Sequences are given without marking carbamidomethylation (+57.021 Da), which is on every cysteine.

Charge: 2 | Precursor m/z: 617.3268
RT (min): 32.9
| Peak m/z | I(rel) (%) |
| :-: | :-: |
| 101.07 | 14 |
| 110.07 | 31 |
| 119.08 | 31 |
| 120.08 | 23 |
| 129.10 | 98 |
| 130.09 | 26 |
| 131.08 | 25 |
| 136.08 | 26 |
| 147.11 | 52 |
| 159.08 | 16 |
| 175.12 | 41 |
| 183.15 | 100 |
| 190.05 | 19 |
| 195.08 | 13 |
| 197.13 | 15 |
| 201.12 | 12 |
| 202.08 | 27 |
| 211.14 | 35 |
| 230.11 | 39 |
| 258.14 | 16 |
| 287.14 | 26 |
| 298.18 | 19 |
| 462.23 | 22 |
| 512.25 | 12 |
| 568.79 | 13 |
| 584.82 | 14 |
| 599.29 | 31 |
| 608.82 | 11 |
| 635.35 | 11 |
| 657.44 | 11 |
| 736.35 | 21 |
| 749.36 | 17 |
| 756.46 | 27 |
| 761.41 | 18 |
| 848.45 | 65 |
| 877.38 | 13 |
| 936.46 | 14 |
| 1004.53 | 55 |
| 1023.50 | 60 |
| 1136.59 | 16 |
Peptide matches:
1. PLSSLHHWEK 90%
PTMs: none | Molecular formula: C57H84N16O15 | Precursor mass error: +7.2 ppm | Explained intensity: 53% | Precursor neutral mass: 1232.639 Da | Order not shown by the fragments: S4-L5, W8-E9
Matched peaks: 183.15 is a2; 129.10 is y1-H2O; 1023.50 is y8; 147.11 is y1; 211.14 is b2; 110.07 is imm. H; 599.29 is y4; 130.09 is y1-NH3; 462.23 is y3; 736.35 is y5; 298.18 is b3; 258.14 is y2-H2O; 1136.59 is y9; 936.46 is y7; 568.79 is y9 2+; 512.25 is y8 2+; 201.12 is int. LS; 608.82 is parent-NH3 2+; 635.35 is b6

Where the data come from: Sample organism: Homo sapiens. Conditions of this sample: material: ejaculated spermatozoa. MS2 fragmentation method: HCD.